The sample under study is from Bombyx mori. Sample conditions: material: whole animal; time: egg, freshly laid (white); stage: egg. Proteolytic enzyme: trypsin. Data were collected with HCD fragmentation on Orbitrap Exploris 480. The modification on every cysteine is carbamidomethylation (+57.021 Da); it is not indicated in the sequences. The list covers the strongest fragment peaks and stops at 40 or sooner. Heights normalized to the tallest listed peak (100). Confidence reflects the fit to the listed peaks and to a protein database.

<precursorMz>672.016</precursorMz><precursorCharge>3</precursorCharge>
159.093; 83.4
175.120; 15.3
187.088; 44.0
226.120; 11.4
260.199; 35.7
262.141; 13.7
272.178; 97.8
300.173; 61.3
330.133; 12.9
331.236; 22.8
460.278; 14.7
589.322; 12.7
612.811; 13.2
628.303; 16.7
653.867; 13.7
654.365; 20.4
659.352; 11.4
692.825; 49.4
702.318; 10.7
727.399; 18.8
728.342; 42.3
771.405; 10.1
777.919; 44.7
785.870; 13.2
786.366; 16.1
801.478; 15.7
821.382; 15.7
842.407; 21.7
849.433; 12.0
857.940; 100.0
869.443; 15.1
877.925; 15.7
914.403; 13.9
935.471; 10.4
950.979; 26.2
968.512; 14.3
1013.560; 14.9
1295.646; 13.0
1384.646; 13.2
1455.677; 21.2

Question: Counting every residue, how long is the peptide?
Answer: The peptide has 16 residues.

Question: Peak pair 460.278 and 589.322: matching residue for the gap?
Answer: The gap is 129.044, which matches glutamate (E), residue mass 129.043.

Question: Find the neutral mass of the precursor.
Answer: Multiplying (m/z − 1.00728) by 3 gives a neutral mass of 2013.026 Da.

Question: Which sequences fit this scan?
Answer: LWCTFHRPDLVEEAIK
Est. probability: 99%

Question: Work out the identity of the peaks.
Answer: 857.94 is y14 2+, 272.18 is a2, 159.09 is Imm-W, 300.17 is b2, 777.92 is y13 2+, 260.20 is y2, 950.98 is y15 2+, 331.24 is y3, 842.41 is b13 2+, 654.37 is y11 2+ iso1, 727.40 is y12 2+, 801.48 is y7, 877.93 is b14 2+, 1013.56 is y9, 460.28 is y4, 653.87 is y11 2+, 330.13 is int. EEA, 589.32 is y5, 849.43 is y14-NH3 2+

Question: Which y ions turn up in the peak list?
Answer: y2, y3, y4, y5, y7, y9, y11, y12, y13, y14 and y15.

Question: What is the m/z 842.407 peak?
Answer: The peak at m/z 842.407 is b13 2+: the first 13 residues (LWCTFHRPDLVEE), charge 2+.